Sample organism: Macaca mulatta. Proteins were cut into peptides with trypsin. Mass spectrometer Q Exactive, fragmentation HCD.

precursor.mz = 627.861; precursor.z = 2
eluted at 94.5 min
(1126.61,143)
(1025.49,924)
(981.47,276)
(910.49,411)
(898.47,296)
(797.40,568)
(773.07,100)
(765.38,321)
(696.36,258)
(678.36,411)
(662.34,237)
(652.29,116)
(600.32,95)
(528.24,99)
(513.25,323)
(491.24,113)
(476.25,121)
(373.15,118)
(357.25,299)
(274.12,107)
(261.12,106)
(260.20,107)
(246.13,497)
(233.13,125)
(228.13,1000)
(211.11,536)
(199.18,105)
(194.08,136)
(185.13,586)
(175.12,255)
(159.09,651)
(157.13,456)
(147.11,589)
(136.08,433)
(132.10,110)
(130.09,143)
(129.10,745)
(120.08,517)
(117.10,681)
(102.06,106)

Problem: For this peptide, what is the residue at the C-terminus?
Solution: Lysine, i.e. K.

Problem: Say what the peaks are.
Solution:
imm E 102.06
y1-H2O+ 129.10
y1-NH3+ 130.09
y1+ 147.11
imm W 159.09
y2+ 260.20
y3+ 357.25
b5+ 600.32
b8+ 898.47
y10+ 1126.61

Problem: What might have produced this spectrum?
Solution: KGEWVALNPLK (confidence 0.98)

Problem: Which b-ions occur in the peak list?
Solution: b5 and b8.

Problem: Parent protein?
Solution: Complement factor H (CFH, H9H3P6), residues 68 to 78 (not unique: other genes encoding it, 2).

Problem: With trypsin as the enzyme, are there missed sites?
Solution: 1 left uncut: after K1.

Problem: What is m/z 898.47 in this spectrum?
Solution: The peak at m/z 898.47 is assigned to b8+, which represents the first 8 residues (KGEWVALN), charge 1+.